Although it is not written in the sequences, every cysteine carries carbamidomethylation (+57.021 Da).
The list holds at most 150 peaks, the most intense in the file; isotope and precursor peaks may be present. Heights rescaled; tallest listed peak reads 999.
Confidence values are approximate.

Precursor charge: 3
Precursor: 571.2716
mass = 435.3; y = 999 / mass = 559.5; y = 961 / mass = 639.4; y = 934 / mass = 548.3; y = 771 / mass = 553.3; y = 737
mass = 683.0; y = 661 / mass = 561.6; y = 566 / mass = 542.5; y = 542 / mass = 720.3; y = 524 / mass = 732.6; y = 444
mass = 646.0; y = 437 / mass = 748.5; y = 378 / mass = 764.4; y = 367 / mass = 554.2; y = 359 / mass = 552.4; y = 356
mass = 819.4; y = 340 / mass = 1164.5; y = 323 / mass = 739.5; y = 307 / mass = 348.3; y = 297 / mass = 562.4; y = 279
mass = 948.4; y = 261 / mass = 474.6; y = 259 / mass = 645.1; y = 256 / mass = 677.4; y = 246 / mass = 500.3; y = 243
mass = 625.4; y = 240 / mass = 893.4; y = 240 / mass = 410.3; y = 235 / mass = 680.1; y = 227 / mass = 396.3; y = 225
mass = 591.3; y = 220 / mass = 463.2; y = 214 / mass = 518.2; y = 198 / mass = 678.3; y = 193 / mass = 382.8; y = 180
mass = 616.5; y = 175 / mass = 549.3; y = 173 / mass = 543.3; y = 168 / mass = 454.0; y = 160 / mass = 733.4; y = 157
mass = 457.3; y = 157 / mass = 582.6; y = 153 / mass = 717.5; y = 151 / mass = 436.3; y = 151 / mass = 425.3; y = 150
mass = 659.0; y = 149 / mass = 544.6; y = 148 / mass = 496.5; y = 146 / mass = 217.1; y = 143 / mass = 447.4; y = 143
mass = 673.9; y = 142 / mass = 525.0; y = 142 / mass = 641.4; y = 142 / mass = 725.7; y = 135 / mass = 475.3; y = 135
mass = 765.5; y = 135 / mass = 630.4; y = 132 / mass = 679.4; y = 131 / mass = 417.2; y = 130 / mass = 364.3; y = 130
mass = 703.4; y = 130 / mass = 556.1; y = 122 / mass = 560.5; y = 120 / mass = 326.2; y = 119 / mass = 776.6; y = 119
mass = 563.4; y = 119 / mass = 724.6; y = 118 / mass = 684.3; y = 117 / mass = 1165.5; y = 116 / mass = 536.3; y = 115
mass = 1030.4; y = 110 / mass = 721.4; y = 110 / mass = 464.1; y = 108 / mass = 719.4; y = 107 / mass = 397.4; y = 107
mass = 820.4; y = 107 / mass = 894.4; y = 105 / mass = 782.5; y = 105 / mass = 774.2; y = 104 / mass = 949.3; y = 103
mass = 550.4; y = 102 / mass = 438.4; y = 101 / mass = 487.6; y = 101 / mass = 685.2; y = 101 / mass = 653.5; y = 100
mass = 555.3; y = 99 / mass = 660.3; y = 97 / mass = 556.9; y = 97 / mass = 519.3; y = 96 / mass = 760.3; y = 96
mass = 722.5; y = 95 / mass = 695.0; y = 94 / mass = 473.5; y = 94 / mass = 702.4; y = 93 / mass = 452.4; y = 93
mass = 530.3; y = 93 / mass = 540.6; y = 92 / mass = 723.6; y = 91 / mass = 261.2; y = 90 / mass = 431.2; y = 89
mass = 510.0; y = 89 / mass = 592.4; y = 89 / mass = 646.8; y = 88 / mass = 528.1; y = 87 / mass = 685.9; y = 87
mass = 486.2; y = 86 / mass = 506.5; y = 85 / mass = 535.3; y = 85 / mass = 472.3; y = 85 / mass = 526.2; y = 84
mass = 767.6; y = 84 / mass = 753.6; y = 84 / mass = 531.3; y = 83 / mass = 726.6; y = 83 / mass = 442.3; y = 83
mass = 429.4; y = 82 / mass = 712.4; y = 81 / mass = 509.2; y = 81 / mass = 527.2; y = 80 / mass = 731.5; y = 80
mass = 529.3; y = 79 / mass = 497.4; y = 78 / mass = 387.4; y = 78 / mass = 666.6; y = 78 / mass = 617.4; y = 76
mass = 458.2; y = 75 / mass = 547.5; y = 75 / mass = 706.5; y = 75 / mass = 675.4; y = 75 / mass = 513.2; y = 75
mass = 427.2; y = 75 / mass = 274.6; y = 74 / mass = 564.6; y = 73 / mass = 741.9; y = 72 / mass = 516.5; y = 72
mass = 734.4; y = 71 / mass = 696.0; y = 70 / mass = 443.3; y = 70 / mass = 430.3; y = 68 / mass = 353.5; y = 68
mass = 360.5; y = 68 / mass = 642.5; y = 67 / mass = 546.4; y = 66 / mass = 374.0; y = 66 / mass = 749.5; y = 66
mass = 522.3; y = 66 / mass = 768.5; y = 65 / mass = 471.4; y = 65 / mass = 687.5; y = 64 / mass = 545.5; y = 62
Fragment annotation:
y2 +NK 261.2
y3 +S 348.3
y4 +S 435.3
y5 +I 548.3
y7 +SE 764.4
y7++ 382.8
y8 +E 893.4
y8++ 447.4
y10++ +EV 561.6
y11++ +Q 625.4
b4 463.2
b5 +Q 591.3
b6 +E 720.3
b7 +V 819.4
b7++ 410.3
b8 +E 948.4
b9++ +S 518.2
b10 +E 1164.5
b11++ +I 639.4
b12++ +S 683.0
y4-H2O 417.2
y5-H2O 530.3
y4 isotope 436.3
y5 isotope 549.3
b5 isotope 592.4
b6 isotope 721.4
y7 isotope 765.5
b7 isotope 820.4
y8 isotope 894.4
b8 isotope 949.3
b10 isotope 1165.5
Possible peptides:
- SDFIQEVESEISSNK, secure, 99%
Modified residues: none
Chemical formula: C72H114N18O30
Error: -1.1 ppm
From protein: protein-tyrosine-phosphatase (CGI_10022427, K1RFX0)
Position in protein: 196-210
Protein's organism: Magallana gigas
Observed mass: 1710.793 Da

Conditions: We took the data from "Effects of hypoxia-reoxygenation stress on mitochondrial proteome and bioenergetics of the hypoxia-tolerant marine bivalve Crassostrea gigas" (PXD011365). The sample was prepared from Magallana gigas. Experimental condition: material: gill mitochondria; extract: phosphoprotein-enriched mitochondrial proteins. The digestion used trypsin. Fragment masses are of low resolution, good to about 0.5 m/z.